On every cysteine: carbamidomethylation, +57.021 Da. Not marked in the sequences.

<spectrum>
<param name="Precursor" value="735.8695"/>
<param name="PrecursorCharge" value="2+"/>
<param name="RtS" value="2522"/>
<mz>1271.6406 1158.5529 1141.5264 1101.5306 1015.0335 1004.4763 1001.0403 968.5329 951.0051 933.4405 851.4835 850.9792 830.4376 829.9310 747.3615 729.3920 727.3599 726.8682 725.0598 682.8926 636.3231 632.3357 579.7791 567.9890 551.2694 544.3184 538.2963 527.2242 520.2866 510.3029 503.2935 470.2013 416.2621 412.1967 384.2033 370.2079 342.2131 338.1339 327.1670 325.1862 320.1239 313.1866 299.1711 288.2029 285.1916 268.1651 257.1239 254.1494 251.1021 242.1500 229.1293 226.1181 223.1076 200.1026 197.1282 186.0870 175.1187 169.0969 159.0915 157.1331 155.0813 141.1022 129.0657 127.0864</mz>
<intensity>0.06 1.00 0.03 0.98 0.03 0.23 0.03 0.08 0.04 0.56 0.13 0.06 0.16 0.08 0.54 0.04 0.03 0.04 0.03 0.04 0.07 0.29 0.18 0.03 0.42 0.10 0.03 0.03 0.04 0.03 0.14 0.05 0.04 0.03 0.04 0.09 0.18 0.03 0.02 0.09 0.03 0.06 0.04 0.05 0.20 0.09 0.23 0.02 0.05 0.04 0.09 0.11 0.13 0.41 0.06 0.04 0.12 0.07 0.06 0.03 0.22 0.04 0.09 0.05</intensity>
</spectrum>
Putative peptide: AGALGPAWDESQLR
Match confidence: very strong, 99%
PTMs: none | Molecular formula: C64H99N19O21 | Theoretical neutral mass: 1469.7263 Da | Explained intensity: 79% | Bond coverage: 12 of 13 | Source protein: Hypoxia-inducible factor 1-alpha inhibitor (HIF1AN, Q9NWT6) | Protein positions: 20-33 | Measured neutral mass: 1469.724 Da
Fragment ions: 175.1187 [y1], 288.2029 [y2], 416.2621 [y3], 503.2935 [y4], 632.3357 [y5], 747.3615 [y6], 933.4405 [y7], 1004.4763 [y8], 1101.5306 [y9], 551.2694 [y9²⁺], 1158.5529 [y10], 579.7791 [y10²⁺], 1271.6406 [y11], 636.3231 [y11²⁺], 129.0657 [b2], 200.1026 [b3], 313.1866 [b4], 370.2079 [b5], 538.2963 [b7], 1141.5264 [y10-NH3], 520.2866 [b7-H2O], 285.1916 [a4], 342.2131 [a5], 510.3029 [a7], 726.8682 [precursor-H2O²⁺], 727.3599 [precursor-NH3²⁺], 127.0864 [int GP-CO], 141.1022 [int PA-CO], 155.0813 [int GP], 169.0969 [int PA], 226.1181 [int GPA], 242.1500 [int QL], 268.1651 [int LGP], 299.1711 [int GALG], 412.1967 [int GPAW], 470.2013 [int PAWD], 159.0915 [immonium W]

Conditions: This one is from Homo sapiens. The method of fragmentation was HCD.